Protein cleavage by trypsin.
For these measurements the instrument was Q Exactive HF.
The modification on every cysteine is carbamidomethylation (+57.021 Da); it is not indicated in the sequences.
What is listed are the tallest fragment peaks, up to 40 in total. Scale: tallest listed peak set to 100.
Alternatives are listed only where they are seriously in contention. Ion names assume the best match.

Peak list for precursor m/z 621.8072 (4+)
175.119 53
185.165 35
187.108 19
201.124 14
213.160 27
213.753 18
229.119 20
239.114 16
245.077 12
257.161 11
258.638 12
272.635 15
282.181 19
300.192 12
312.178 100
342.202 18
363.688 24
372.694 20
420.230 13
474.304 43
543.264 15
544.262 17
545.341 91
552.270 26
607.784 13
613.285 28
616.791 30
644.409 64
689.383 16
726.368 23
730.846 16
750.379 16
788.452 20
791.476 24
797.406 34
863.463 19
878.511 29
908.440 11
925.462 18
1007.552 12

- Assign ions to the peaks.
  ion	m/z
y1	175.119
int. VT	201.124
int. ID	229.119
b2	239.114
int. DE	245.077
b5 2+	272.635
y2	312.178
y5 2+	363.688
b7 2+	372.694
b8-H2O 2+	420.230
b5	544.262
b10 2+	552.270
b11-H2O 2+	607.784
y4	613.285
b11 2+	616.791
y5	726.368
b13 2+	730.846
y6	797.406
y7-NH3	908.440
y7	925.462

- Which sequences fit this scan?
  {"HTAPHVTLMDEIDVQALWDHR": "almost certain, 99%"}

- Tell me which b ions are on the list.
  b2, b5, b7, b10, b11 and b13.

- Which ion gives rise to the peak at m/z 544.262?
  Ion b5 is the peak at m/z 544.262: the first 5 residues (HTAPH), charge 1+.

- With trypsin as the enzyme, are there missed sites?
  No, none.